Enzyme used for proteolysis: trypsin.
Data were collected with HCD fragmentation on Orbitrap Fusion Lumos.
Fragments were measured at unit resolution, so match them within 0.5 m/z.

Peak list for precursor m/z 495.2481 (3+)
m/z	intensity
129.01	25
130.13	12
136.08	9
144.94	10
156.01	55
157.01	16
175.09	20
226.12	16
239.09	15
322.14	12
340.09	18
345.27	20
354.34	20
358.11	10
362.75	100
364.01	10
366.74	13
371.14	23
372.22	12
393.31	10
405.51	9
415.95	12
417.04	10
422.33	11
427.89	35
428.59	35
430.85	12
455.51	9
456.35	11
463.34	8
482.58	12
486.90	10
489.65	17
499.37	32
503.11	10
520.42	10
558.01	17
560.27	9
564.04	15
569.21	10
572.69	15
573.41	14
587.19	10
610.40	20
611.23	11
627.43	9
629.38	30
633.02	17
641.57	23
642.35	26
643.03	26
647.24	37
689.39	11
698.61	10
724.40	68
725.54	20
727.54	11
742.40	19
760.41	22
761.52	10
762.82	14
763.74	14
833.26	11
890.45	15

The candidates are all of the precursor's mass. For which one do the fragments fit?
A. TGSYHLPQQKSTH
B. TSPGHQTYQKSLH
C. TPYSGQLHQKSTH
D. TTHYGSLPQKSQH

Option D.

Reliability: 99%
Identified fragments:
mz,ion
136.08,imm Y
156.01,y1
175.09,a2
340.09,b3
362.75,y6 2+
371.14,y3
427.89,y11 3+
499.37,y4
503.11,b4
560.27,b5
572.69,y10 2+
627.43,y5
641.57,y11 2+
647.24,b6
724.40,y6
725.54,y6 iso1
760.41,b7
761.52,b7 iso1